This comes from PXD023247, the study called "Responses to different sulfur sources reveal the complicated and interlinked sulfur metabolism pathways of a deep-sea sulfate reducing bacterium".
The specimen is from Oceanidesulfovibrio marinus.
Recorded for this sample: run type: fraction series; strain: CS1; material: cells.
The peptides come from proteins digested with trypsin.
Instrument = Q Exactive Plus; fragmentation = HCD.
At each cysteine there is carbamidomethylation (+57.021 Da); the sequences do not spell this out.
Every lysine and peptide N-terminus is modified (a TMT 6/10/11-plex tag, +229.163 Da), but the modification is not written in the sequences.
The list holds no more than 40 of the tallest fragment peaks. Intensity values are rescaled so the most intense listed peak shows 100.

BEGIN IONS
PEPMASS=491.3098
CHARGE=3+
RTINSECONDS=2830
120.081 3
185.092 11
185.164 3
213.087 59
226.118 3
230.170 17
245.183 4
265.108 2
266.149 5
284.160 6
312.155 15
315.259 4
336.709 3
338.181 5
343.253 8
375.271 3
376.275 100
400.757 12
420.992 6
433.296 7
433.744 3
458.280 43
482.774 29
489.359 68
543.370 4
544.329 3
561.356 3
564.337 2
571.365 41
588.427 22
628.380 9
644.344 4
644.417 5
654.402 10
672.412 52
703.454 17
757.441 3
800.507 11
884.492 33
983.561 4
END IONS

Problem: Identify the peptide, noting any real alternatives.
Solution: IDITPDVLK [99%]

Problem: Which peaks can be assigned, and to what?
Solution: 185.092 = int PD-CO, 213.087 = int PD, 230.170 = whole tag, 245.183 = y2^2+, 312.155 = int PDV, 315.259 = a1, 343.253 = b1, 376.275 = y1, 400.757 = y5^2+, 458.280 = b2, 489.359 = y2, 543.370 = a3, 571.365 = b3, 588.427 = y3, 644.417 = a4, 654.402 = b4-H2O, 672.412 = b4, 703.454 = y4, 800.507 = y5, 884.492 = b6, 983.561 = b7

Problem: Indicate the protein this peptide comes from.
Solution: OmpH family outer membrane protein (DQK91_20255, A0A6P1ZAS1), residues 155 to 163.

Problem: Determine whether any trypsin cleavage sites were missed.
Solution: No site was missed.

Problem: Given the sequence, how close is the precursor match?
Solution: Calc. m/z 491.3094, error +0.8 ppm.